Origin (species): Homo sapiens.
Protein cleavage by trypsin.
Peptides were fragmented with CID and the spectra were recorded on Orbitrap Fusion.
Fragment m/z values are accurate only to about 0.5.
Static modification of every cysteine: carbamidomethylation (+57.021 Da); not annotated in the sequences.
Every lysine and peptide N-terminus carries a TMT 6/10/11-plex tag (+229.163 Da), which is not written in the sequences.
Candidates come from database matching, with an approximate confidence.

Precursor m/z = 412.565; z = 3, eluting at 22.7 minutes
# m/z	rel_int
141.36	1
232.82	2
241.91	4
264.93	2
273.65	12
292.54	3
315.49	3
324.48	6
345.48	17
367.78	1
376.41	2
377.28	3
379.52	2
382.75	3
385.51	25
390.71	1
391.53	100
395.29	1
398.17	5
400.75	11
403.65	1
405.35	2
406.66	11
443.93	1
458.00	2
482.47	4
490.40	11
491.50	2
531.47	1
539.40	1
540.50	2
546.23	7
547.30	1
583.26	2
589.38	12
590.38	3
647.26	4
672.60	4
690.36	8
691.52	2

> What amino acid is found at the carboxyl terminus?
That is arginine (R).

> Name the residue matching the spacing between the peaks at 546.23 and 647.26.
A residue mass of 101.05, that of threonine (T), matches the observed gap of 101.03.

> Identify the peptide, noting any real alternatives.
{"FLVTHSM(+15.99)R": "probable"}

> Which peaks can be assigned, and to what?
y4^2 (273.65), b4^2 (345.48), b1 (377.28), b5-H2O^2 (405.35), prec-H2O^3 (406.66), b6^2 (458.00), b2 (490.40), b2 isotope (491.50), y4 (546.23), y4 isotope (547.30), b3 (589.38), b3 isotope (590.38), y5 (647.26), b4 (690.36), b4 isotope (691.52)

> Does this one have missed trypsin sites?
No.

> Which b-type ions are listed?
b1, b2, b3, b4 and b6.

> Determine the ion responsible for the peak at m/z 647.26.
m/z 647.26 represents y5, namely the last 5 residues (THSMR), charge 1+.

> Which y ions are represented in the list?
y4 and y5.